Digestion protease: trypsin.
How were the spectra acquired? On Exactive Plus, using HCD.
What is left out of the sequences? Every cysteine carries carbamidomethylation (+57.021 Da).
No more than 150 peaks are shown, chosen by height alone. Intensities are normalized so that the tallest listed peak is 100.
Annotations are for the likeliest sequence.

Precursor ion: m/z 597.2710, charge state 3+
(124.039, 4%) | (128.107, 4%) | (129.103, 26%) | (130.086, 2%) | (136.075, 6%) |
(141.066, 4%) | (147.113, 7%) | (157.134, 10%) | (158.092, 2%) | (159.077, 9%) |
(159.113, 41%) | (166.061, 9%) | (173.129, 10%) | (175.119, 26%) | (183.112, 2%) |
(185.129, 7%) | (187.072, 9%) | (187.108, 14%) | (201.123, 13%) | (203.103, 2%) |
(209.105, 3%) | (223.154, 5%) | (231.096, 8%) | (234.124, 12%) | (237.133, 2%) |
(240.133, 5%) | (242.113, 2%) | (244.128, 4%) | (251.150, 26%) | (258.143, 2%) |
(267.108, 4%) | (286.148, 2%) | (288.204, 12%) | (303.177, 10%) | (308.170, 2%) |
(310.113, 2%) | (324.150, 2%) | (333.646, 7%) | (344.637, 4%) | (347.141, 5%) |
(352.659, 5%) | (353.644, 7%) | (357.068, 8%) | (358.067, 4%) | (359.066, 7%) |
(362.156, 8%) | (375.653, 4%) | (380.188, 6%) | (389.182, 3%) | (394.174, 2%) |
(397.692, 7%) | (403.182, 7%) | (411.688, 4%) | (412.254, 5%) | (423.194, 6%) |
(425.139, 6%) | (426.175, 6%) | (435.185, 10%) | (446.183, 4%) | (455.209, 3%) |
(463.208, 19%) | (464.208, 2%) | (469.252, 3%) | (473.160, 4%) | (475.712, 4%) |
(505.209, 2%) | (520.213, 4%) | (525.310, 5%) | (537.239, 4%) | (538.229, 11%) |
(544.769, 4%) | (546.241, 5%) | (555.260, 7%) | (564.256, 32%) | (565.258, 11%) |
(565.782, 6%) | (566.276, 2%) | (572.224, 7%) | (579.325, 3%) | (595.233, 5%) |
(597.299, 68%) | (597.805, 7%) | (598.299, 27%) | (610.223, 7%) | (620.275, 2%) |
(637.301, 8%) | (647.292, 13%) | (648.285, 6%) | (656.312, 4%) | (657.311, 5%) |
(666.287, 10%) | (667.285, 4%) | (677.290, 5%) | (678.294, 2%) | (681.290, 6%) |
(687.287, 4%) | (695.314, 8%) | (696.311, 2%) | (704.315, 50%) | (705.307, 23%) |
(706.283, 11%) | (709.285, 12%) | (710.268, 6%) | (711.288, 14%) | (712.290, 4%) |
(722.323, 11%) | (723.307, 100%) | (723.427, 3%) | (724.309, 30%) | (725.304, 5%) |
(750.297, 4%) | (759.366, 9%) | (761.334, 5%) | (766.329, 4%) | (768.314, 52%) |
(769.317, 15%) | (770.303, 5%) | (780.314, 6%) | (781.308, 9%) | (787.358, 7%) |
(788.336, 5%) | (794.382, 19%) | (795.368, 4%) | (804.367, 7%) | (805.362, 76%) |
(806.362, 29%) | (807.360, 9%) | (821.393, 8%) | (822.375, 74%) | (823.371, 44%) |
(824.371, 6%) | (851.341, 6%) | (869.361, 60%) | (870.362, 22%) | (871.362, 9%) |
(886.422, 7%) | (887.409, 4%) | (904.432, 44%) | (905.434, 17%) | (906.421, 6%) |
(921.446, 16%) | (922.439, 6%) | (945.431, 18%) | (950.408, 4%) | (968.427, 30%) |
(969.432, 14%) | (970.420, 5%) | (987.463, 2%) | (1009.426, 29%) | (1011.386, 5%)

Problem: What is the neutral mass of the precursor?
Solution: Neutral mass = 3 × (m/z − 1.00728) = 1788.791 Da.

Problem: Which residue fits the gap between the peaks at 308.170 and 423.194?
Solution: Here the gap is 115.024, a match for asparagine (N) with deamidation with its residue mass of 115.027.

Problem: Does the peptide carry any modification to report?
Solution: Yes. On the peptide: deamidation on N4 and oxidation on M12.

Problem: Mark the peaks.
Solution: 141.066 is internal-TG-H2O; 158.092 is y1-NH3; 159.077 is internal-TG; 173.129 is internal-VT-CO; 175.119 is y1; 183.112 is internal-VT-H2O; 201.123 is internal-VT; 223.154 is a2; 240.133 is internal-VTG-H2O; 251.150 is b2; 258.143 is internal-VTG; 286.148 is y2-NH3; 303.177 is y2; 308.170 is b3; 310.113 is internal-HGN[Deamidated]; 333.646 is b6++; 347.141 is y5-H2O++; 353.644 is b7-NH3++; 362.156 is b7++; 375.653 is y6-H2O++; 403.182 is b8-NH3++; 411.688 is b8++; 423.194 is b4; 425.139 is internal-HGN[Deamidated]D; 426.175 is y7-H2O++; 435.185 is y7++; 446.183 is y3-NH3; 463.208 is y3; 464.208 is y3 isotope; 475.712 is y8-H2O++; 520.213 is b5-H2O; 538.229 is b5; 546.241 is y4-H2O; 564.256 is y4; 565.258 is y4 isotope; 647.292 is y5-CH4SO; 666.287 is b6; 667.285 is b6 isotope; 695.314 is a7; 696.311 is a7 isotope; 704.315 is y6-CH4SO; 706.283 is b7-NH3; 711.288 is y5; 712.290 is y5 isotope; 723.307 is b7; 724.309 is b7 isotope; 750.297 is y6-H2O; 761.334 is y14-H2O++; 768.314 is y6; 769.317 is y6 isotope; 794.382 is a8; 804.367 is b8-H2O; 805.362 is y7-CH4SO; 806.362 is y7-CH4SO isotope; 807.360 is y7-CH4SO 2nd isotope; 822.375 is b8; 851.341 is y7-H2O; 869.361 is y7; 870.362 is y7 isotope; 871.362 is y7 2nd isotope; 904.432 is y8-CH4SO; 905.434 is y8-CH4SO isotope; 921.446 is b9; 950.408 is y8-H2O; 968.427 is y8; 969.432 is y8 isotope

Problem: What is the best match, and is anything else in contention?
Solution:
#1 IHGN[Deamidated]DQGVVTGM[Oxidation]TCQR | 95%

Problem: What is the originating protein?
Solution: Sulfide dehydrogenase (Flavoprotein) subunit SudA (Moth_1517, Q2RIB3), residues 344 to 359 (not unique: other genes encoding it, 1).